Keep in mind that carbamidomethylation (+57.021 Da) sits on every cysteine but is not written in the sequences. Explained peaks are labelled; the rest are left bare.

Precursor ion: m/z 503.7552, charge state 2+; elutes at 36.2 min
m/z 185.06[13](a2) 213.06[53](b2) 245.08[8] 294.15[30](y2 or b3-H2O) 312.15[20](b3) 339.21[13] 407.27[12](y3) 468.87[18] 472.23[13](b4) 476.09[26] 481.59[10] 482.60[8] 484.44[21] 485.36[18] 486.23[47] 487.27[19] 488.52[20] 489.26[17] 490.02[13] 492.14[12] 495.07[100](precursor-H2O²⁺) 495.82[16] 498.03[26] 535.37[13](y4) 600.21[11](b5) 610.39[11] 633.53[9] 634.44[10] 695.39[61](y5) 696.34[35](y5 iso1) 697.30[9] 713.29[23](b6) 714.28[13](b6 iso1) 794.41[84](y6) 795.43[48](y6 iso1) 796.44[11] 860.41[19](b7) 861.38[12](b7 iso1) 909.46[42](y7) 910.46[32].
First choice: PDVCQLFK
ID confidence: secure
Modifications: only the fixed ones
Elemental formula: C45H71N11O13S
Monoisotopic mass: 1005.4954 Da
Precursor error: +0.5 ppm
Share of listed intensity explained: 62%
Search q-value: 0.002
Precursor neutral mass: 1005.496 Da
Cleavage: one end was not made by the enzyme
Order not fixed by the main ion series: none

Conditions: Sample details: run type: standard; material: synthetic tryptic peptide pool. Instrument: Orbitrap Fusion ETD (fragmentation by CID). Fragments were measured at unit resolution, so match them within 0.5 m/z. The sample consists of synthetic peptides.